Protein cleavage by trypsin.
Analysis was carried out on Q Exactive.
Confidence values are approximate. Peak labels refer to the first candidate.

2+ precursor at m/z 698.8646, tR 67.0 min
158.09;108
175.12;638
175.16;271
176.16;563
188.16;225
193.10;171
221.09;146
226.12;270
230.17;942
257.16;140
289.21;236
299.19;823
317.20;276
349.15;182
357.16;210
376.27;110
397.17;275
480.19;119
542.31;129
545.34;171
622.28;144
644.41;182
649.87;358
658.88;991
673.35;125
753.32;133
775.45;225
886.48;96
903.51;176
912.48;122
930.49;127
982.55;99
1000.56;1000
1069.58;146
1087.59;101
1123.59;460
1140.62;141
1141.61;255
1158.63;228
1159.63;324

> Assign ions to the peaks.
y9 (1000.56), tag ion (230.17), y1 (175.12), precursor-H3PO4++ (649.87), b1 (397.17), y7 (775.45), internal PQM (357.16), y6 (644.41), y8 (903.51), y5 (545.34), b3 (622.28), y2-NH3 (257.16), b4 (753.32), b7-H3PO4 (912.48), y1-NH3 (158.09), y9-H2O (982.55), y8-NH3 (886.48)

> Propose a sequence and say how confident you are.
[+229.1629]-S[+79.9663]PQMVSAIVR (prob. 99%)